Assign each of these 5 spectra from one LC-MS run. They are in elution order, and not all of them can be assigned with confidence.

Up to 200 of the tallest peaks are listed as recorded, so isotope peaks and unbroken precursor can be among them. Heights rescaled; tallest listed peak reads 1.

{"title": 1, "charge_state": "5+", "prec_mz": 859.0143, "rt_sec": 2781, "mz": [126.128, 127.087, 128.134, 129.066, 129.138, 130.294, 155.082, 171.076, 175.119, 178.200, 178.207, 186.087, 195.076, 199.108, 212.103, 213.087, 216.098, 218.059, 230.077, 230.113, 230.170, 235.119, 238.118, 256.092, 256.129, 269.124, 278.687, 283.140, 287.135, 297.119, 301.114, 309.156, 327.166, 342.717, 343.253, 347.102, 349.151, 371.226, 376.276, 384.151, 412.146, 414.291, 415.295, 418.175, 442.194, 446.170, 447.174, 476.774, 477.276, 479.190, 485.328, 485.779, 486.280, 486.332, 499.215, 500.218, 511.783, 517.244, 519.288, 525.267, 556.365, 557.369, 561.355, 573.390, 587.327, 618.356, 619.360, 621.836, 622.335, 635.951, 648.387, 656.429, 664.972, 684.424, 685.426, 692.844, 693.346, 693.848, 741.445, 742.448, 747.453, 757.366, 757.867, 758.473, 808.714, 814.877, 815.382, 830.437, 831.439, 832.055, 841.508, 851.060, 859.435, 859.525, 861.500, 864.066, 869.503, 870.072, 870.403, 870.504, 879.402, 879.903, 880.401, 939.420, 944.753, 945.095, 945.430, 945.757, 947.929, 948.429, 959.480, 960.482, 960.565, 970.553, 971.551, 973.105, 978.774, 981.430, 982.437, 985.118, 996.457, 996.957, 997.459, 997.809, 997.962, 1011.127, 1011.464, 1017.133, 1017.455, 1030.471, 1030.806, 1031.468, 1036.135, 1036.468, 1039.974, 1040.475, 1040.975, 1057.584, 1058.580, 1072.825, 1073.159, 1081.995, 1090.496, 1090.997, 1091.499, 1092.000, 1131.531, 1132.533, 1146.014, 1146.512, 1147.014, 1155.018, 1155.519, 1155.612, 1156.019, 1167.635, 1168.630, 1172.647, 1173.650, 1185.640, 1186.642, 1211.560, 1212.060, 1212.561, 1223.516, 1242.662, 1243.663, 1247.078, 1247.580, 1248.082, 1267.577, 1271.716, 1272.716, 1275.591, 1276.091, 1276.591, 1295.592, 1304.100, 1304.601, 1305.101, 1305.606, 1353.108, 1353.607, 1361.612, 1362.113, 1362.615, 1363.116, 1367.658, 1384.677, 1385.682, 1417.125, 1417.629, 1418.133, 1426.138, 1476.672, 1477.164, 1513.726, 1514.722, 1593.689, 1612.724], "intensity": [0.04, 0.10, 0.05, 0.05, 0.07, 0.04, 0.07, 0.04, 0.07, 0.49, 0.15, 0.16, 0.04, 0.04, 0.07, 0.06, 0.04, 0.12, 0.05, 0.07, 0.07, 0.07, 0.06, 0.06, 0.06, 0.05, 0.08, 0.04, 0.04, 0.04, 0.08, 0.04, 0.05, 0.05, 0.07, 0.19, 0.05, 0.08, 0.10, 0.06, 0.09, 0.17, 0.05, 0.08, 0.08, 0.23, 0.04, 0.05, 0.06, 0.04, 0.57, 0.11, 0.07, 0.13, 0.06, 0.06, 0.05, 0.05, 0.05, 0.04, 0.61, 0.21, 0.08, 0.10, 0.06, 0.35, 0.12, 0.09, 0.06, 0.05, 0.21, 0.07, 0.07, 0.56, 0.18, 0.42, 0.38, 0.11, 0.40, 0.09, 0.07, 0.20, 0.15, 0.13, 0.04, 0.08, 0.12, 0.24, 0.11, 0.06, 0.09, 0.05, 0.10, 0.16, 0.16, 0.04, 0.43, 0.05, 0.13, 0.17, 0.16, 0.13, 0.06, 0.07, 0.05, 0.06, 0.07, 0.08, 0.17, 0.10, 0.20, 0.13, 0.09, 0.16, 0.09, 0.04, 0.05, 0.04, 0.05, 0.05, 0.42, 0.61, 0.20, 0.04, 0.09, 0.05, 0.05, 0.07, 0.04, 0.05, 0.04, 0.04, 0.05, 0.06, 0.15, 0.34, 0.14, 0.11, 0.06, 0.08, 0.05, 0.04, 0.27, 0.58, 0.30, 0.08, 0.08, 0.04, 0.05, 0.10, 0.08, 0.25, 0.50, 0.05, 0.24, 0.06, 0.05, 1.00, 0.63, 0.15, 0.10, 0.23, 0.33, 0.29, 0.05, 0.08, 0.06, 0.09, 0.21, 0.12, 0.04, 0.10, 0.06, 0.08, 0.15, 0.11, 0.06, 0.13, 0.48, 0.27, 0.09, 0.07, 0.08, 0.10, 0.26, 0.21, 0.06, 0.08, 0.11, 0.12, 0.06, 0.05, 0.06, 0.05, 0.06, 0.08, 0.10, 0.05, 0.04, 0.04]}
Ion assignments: {"175.119": "y1 +R", "519.288": "y5", "618.356": "y6 +V", "830.437": "y8 +PD", "959.480": "y9 +E", "1131.531": "y11 +GD", "1384.677": "y13 +PR", "692.844": "y13^2+", "1513.726": "y14 +E", "757.366": "y14^2+", "814.877": "y15^2+ +D", "879.402": "y16^2+ +E", "947.929": "y17^2+ +H", "996.457": "y18^2+ +P", "1039.974": "y19^2+ +S", "1090.496": "y20^2+ +T", "1155.018": "y21^2+ +E", "1211.560": "y22^2+ +L", "1247.078": "y23^2+ +A", "1275.591": "y24^2+ +G", "1304.100": "y25^2+ +G", "1361.612": "y26^2+ +D", "343.253": "b1 +(tmt)-L", "414.291": "b2 +A", "485.328": "b3 +A", "556.365": "b4 +A", "684.424": "b5 +Q", "741.445": "b6 +G", "869.503": "b7 +Q", "970.553": "b8 +T", "1057.584": "b9 +S", "1185.640": "b10 +Q", "1242.662": "b11 +G", "1367.658": "y13-17", "870.403": "y16-18^2+", "939.420": "y17-17^2+", "1146.014": "y21-18^2+", "1146.512": "y21-17^2+", "1295.592": "y25-17^2+", "1353.108": "y26-17^2+", "1417.125": "y27-17^2+", "1167.635": "b10-18", "656.429": "a5", "841.508": "a7", "127.087": "internal GP-28", "129.066": "internal GA", "155.082": "internal GP", "186.087": "internal QG", "199.108": "internal PT", "212.103": "internal QT-18", "213.087": "internal PD", "216.098": "internal SQ", "230.077": "internal DGG", "230.113": "internal QT", "235.119": "internal PH", "238.118": "internal GPT-18", "256.129": "internal GPT", "269.124": "internal GQT-18", "283.140": "internal QGP", "287.135": "internal GQT", "301.114": "internal QDG", "309.156": "internal PTQ-18", "327.166": "internal PTQ", "442.194": "internal PTQD", "479.190": "internal PHED", "499.215": "internal PTQDG", "230.170": "whole tag", "126.128": "reporter ion", "128.134": "reporter ion", "129.138": "reporter ion", "415.295": "b2 iso1", "486.332": "b3 iso1", "500.218": "internal PTQDG iso1", "557.369": "b4 iso1", "619.360": "y6 iso1", "685.426": "b5 iso1", "693.346": "y13^2+ iso1", "693.848": "y13^2+ iso2", "742.448": "b6 iso1", "757.867": "y14^2+ iso1", "815.382": "y15^2+ iso1", "831.439": "y8 iso1", "870.504": "b7 iso1", "879.903": "y16^2+ iso1", "880.401": "y16^2+ iso2", "948.429": "y17^2+ iso1", "960.482": "y9 iso1", "971.551": "b8 iso1", "996.957": "y18^2+ iso1", "997.459": "y18^2+ iso2", "997.962": "y18^2+ iso3", "1040.475": "y19^2+ iso1", "1040.975": "y19^2+ iso2", "1058.580": "b9 iso1", "1090.997": "y20^2+ iso1", "1091.499": "y20^2+ iso2", "1092.000": "y20^2+ iso3", "1132.533": "y11 iso1", "1147.014": "y21-17^2+ iso1", "1155.519": "y21^2+ iso1", "1156.019": "y21^2+ iso2", "1168.630": "b10-18 iso1", "1186.642": "b10 iso1", "1212.060": "y22^2+ iso1", "1212.561": "y22^2+ iso2", "1243.663": "b11 iso1", "1247.580": "y23^2+ iso1", "1248.082": "y23^2+ iso2", "1276.091": "y24^2+ iso1", "1276.591": "y24^2+ iso2", "1304.601": "y25^2+ iso1", "1305.101": "y25^2+ iso2", "1305.606": "y25^2+ iso3", "1353.607": "y26-17^2+ iso1", "1362.113": "y26^2+ iso1", "1362.615": "y26^2+ iso2", "1363.116": "y26^2+ iso3", "1385.682": "y13 iso1", "1417.629": "y27-17^2+ iso1", "1418.133": "y27-17^2+ iso2", "1514.722": "y14 iso1"}
Ranked matches:
1. (tmt)-LAAAQGQTSQGPTQDGGALETSPHEDEPRGDEPDVASVSR with an M+1 precursor (prob. 0.99)

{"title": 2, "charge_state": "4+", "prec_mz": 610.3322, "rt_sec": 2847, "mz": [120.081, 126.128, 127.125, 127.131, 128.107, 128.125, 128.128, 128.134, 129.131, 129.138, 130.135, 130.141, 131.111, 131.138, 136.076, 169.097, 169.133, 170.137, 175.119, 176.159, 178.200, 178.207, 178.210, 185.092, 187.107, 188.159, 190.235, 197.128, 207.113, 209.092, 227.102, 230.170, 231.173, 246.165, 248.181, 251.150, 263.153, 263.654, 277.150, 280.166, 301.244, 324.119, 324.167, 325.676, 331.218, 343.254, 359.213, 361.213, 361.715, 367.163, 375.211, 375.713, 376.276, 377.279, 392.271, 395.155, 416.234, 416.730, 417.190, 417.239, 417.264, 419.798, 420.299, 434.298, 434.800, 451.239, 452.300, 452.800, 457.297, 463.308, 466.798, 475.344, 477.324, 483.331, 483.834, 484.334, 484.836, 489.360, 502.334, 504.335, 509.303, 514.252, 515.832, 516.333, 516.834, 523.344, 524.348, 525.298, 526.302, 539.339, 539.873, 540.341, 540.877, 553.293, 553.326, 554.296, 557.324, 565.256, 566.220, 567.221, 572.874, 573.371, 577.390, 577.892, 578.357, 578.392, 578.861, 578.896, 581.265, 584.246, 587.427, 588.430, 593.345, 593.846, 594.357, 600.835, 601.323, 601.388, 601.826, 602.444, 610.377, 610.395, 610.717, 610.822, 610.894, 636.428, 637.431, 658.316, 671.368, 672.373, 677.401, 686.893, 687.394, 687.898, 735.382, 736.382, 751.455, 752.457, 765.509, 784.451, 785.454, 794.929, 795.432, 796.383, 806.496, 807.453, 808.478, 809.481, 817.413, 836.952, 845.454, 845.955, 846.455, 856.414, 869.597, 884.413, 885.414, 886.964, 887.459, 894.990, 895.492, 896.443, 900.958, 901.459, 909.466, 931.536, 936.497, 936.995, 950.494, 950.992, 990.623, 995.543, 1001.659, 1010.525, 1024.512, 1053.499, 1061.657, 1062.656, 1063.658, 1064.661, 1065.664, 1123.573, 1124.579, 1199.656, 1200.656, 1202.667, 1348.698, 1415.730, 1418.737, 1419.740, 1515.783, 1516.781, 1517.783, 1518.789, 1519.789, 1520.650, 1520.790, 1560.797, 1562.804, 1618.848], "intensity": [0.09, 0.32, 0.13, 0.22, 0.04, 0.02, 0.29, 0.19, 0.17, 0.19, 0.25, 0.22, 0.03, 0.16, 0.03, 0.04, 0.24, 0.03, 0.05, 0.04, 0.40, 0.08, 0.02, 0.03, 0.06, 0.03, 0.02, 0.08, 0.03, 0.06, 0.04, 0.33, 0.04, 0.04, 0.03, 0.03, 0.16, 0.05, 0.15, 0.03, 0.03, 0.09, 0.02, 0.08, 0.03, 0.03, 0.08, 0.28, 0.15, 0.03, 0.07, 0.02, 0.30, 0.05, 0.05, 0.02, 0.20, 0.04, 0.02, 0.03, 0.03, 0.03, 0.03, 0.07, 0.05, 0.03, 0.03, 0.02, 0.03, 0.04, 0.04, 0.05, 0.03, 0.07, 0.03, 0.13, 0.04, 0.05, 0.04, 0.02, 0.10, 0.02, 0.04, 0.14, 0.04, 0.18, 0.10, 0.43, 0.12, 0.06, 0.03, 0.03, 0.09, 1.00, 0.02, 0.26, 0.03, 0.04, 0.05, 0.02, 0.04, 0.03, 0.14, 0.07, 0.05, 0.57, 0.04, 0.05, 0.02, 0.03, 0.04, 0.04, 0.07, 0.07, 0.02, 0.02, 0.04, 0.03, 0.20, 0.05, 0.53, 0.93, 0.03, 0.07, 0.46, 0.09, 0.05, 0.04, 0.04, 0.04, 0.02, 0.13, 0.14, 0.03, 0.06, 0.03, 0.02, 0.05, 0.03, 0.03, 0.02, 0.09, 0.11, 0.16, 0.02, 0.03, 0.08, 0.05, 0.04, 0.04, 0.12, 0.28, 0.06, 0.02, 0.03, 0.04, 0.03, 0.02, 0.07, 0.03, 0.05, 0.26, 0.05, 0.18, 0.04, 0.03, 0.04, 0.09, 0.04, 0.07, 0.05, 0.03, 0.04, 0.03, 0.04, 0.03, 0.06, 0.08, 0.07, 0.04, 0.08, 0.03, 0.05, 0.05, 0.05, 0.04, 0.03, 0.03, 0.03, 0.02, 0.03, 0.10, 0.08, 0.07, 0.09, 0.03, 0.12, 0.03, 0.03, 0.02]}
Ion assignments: none
Ranked matches: not identified

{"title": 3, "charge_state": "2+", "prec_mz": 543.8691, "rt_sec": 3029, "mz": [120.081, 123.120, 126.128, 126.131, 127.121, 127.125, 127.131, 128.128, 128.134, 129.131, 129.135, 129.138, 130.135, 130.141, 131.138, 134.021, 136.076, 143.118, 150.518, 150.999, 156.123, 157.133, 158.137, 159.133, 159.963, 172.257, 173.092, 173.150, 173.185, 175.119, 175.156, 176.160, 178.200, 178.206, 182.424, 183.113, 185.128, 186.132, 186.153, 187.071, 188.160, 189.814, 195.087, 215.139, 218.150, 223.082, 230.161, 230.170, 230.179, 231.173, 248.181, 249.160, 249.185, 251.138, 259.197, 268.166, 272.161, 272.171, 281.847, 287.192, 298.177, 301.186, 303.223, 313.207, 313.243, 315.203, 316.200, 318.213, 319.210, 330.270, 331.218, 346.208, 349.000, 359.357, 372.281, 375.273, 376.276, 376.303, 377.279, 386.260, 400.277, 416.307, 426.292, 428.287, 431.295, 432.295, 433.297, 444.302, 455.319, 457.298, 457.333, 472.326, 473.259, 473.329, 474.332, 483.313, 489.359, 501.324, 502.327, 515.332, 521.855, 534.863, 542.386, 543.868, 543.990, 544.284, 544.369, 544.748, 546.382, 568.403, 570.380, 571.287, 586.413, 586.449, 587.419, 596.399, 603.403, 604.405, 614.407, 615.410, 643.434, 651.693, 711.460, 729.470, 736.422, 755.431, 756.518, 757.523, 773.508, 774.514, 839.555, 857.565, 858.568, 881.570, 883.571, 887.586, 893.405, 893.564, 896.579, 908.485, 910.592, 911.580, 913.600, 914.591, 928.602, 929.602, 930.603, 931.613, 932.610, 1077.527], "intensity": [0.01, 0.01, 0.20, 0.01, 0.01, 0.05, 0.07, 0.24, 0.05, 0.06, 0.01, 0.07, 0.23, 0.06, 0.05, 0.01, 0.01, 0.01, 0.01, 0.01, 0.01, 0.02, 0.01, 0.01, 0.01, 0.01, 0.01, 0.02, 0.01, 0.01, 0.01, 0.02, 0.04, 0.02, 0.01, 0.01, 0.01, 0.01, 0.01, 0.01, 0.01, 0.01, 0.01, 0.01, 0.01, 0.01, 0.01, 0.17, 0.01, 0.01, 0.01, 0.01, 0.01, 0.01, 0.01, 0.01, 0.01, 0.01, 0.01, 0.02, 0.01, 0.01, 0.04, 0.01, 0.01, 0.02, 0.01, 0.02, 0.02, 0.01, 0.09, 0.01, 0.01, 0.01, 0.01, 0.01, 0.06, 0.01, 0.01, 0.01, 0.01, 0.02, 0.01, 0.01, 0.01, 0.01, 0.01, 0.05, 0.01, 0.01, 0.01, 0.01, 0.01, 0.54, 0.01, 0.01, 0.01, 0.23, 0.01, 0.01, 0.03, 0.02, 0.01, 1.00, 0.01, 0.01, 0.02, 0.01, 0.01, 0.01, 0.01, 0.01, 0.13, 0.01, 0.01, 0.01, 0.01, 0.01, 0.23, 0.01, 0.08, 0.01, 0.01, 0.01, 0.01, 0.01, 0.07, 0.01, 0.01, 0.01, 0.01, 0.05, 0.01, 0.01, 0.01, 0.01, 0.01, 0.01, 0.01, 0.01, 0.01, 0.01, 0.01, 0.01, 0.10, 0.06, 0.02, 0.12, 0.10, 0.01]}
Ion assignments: {"175.119": "y1 +R", "472.326": "y4 +LAL", "331.218": "b1 +(tmt)-T", "444.302": "b2 +L", "614.407": "b4 +AV", "313.207": "y6-17^2+", "426.292": "b2-18", "596.399": "b4-18", "303.223": "a1", "416.307": "a2", "586.413": "a4", "230.170": "whole tag", "126.128": "reporter ion", "126.131": "reporter ion", "127.121": "reporter ion", "127.125": "reporter ion", "127.131": "reporter ion", "128.128": "reporter ion", "128.134": "reporter ion", "129.131": "reporter ion", "129.135": "reporter ion", "129.138": "reporter ion", "130.135": "reporter ion", "130.141": "reporter ion", "131.138": "reporter ion", "231.173": "whole tag iso1", "587.419": "a4 iso1", "615.410": "b4 iso1"}
Ranked matches:
1. (tmt)-TLAVLALR with an M+1 precursor (prob. 0.15)
2. TAIK(tmt)IRR (prob. 0.10)
More than one peptide fits the precursor and some of the fragments.

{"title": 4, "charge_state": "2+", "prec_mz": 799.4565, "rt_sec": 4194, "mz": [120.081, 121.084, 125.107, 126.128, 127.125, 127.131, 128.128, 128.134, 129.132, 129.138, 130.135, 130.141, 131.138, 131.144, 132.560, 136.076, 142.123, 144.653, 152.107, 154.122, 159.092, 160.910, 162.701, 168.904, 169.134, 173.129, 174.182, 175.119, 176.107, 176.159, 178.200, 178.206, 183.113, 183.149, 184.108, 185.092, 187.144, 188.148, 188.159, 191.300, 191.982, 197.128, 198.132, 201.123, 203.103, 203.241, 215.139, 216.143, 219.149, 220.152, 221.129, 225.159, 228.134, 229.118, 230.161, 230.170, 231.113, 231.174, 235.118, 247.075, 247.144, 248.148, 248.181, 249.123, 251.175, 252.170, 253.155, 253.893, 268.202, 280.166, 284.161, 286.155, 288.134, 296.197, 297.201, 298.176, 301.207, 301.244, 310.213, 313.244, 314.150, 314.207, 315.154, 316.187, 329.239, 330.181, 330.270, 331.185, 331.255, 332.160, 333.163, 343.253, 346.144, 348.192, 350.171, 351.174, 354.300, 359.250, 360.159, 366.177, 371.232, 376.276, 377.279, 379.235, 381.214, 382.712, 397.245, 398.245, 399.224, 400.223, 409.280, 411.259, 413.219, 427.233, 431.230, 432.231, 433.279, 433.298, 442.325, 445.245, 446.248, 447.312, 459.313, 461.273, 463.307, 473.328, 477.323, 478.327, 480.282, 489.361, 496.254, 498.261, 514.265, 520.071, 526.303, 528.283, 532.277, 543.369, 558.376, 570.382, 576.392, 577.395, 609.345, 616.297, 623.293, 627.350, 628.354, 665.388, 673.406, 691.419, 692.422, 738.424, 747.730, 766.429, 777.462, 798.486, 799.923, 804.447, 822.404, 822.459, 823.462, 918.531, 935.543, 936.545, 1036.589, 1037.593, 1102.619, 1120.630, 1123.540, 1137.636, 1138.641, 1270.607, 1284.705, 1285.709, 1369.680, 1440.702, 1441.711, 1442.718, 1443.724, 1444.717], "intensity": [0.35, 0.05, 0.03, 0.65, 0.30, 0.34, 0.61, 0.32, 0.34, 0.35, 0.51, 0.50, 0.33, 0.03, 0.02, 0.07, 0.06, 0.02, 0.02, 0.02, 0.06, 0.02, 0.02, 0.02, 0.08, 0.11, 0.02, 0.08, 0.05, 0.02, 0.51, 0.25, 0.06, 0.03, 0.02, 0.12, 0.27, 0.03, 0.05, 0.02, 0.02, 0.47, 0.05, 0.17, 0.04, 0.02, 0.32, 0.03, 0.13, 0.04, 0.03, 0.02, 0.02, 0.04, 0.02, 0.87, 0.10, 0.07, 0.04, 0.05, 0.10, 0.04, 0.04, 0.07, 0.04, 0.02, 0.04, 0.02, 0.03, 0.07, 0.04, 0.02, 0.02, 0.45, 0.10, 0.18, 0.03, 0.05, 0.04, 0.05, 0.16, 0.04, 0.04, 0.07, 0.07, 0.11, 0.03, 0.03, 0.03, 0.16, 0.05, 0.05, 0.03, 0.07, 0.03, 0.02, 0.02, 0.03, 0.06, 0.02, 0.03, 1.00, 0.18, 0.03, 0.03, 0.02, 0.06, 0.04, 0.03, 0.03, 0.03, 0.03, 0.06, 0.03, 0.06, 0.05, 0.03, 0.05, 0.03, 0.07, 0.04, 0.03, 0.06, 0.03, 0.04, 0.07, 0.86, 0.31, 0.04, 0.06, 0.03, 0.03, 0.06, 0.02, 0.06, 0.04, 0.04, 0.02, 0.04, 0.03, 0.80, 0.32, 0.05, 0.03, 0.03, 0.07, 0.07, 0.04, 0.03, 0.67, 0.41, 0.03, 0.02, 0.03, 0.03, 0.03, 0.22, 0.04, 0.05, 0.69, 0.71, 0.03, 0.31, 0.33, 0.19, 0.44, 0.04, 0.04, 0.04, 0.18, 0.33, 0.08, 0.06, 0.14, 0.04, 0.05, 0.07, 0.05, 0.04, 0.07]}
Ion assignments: {"376.276": "y1 +K(tmt)", "477.323": "y2 +T", "576.392": "y3 +V", "691.419": "y4 +D", "822.459": "y5 +M", "935.543": "y6 +L", "1036.589": "y7 +T", "1137.636": "y8 +T", "1284.705": "y9 +F", "215.139": "b2 +LT", "314.207": "b3 +V", "461.273": "b4 +F", "359.250": "y1-17", "459.313": "y2-18", "558.376": "y3-18", "673.406": "y4-18", "804.447": "y5-18", "197.128": "b2-18", "296.197": "b3-18", "187.144": "a2", "433.279": "a4", "173.129": "internal TV-28", "183.113": "internal TV-18", "185.092": "internal TT-18", "201.123": "internal TV", "203.103": "internal TT", "219.149": "internal VF-28", "221.129": "internal FT-28", "231.113": "internal FT-18", "247.075": "internal MD", "247.144": "internal VF", "249.123": "internal FT", "298.176": "internal TTL-18", "316.187": "internal TTL", "330.181": "internal TVF-18", "332.160": "internal FTT-18", "346.144": "internal MDV", "348.192": "internal TVF", "350.171": "internal FTT", "360.159": "internal LMD", "120.081": "Imm-F", "230.170": "whole tag", "126.128": "reporter ion", "127.125": "reporter ion", "127.131": "reporter ion", "128.128": "reporter ion", "128.134": "reporter ion", "129.132": "reporter ion", "129.138": "reporter ion", "130.135": "reporter ion", "130.141": "reporter ion", "131.138": "reporter ion", "131.144": "reporter ion", "121.084": "Imm-F iso1", "188.148": "a2 iso1", "198.132": "b2-18 iso1", "216.143": "b2 iso1", "220.152": "internal VF-28 iso1", "231.174": "whole tag iso1", "248.148": "internal VF iso1", "297.201": "b3-18 iso1", "331.185": "internal TVF-18 iso1", "333.163": "internal FTT-18 iso1", "377.279": "y1 iso1", "478.327": "y2 iso1", "577.395": "y3 iso1", "692.422": "y4 iso1", "823.462": "y5 iso1", "936.545": "y6 iso1"}
Ranked matches:
1. LTVFTTLMDVTK(tmt) (prob. 0.99)

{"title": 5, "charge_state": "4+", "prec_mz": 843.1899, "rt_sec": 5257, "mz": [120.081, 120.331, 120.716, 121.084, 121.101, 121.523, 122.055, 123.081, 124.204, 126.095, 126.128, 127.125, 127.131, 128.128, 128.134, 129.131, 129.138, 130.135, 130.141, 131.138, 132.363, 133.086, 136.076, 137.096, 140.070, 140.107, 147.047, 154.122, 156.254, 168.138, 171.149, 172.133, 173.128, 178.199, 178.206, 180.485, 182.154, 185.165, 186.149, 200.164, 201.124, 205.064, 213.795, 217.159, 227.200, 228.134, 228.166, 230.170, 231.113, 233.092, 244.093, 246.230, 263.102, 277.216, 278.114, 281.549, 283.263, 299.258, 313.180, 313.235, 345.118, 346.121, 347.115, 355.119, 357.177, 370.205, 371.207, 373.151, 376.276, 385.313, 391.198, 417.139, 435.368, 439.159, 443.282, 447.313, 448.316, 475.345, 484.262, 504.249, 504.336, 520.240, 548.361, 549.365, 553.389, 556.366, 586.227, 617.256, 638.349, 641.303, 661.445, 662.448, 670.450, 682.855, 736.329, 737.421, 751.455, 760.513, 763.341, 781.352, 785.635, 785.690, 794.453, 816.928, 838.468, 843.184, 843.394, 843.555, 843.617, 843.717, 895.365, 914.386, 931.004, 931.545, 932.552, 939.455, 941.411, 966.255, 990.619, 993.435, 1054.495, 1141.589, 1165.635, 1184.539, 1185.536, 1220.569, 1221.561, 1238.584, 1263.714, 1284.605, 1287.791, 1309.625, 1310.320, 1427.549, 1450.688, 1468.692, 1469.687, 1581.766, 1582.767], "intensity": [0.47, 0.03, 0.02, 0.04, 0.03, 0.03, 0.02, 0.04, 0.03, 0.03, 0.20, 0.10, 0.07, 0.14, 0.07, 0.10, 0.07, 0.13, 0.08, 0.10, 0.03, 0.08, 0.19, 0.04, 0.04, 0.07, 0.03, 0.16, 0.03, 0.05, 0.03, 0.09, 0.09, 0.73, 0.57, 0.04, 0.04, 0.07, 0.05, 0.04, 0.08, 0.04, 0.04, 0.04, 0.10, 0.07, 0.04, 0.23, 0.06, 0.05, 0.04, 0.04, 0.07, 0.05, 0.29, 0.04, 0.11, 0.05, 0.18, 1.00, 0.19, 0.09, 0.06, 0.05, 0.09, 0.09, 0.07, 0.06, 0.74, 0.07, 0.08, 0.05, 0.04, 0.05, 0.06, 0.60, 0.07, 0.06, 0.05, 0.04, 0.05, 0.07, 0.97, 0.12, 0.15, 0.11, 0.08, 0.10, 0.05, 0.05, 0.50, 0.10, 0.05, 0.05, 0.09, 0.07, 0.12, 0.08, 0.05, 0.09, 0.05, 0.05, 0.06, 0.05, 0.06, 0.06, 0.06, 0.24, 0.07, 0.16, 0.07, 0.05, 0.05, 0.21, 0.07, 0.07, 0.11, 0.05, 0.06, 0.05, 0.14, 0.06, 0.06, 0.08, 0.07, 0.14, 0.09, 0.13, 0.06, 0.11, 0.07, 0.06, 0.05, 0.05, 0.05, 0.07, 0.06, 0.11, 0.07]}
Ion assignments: {"376.276": "y1 +K(tmt)", "447.313": "y2 +A", "548.361": "y3 +T", "661.445": "y4 +L", "760.513": "y5 +V", "278.114": "b2 +YN", "391.198": "b3 +L", "520.240": "b4 +E", "781.352": "b6 +NF", "1238.584": "b10", "1309.625": "b11 +A", "990.619": "y7-18", "1287.791": "y10-18", "617.256": "b5-17", "763.341": "b6-18", "895.365": "b7-17", "1220.569": "b10-18", "357.177": "internal NLE", "439.159": "internal DHAD", "504.249": "internal LENF", "120.081": "Imm-F", "136.076": "Imm-Y", "230.170": "whole tag", "126.128": "reporter ion", "127.125": "reporter ion", "127.131": "reporter ion", "128.128": "reporter ion", "128.134": "reporter ion", "129.131": "reporter ion", "129.138": "reporter ion", "130.135": "reporter ion", "130.141": "reporter ion", "131.138": "reporter ion", "121.084": "Imm-F iso1", "448.316": "y2 iso1", "549.365": "y3 iso1", "662.448": "y4 iso1"}
Ranked matches:
1. YNLENFMVINAVAFDHADPSIFTVLTAK(tmt) (prob. 0.90)

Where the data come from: Biological source: Mus musculus. The enzyme used for digestion was trypsin. The mass spectrometer used was Orbitrap Fusion Lumos, with HCD as the fragmentation method.